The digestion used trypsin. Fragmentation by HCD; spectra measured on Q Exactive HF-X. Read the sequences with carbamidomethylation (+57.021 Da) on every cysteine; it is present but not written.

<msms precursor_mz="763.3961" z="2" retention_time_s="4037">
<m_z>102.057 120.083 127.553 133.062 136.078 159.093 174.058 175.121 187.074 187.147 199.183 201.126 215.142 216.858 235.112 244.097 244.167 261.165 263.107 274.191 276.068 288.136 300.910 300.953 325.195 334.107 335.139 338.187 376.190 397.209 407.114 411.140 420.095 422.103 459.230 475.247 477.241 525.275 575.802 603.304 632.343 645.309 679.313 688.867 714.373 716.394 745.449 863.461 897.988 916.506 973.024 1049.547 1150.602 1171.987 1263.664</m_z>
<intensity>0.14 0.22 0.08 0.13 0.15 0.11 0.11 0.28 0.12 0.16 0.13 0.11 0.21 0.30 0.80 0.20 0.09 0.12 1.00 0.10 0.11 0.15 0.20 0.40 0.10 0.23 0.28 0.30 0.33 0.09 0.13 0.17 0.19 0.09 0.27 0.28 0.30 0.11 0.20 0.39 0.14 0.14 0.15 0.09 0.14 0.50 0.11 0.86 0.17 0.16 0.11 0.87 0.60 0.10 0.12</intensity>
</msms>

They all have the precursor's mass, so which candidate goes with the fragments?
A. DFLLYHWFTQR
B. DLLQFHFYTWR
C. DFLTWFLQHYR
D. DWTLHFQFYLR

The answer is DFLTWFLQHYR, option C.

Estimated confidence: 99%
Peaks accounted for:
* 175.121 = y1 +R
* 338.187 = y2 +Y
* 475.247 = y3 +H
* 603.304 = y4 +Q
* 716.394 = y5 +L
* 863.461 = y6 +F
* 1049.547 = y7 +W
* 525.275 = y7++
* 1150.602 = y8 +T
* 575.802 = y8++
* 1263.664 = y9 +L
* 632.343 = y9++
* 263.107 = b2 +DF
* 376.190 = b3 +L
* 477.241 = b4 +T
* 459.230 = b4-H2O
* 645.309 = b5-H2O
* 235.112 = a2
* 187.147 = int LT-CO
* 215.142 = int LT
* 261.165 = int FL
* 288.136 = int TW
* 120.083 = imm F
* 136.078 = imm Y
* 159.093 = imm W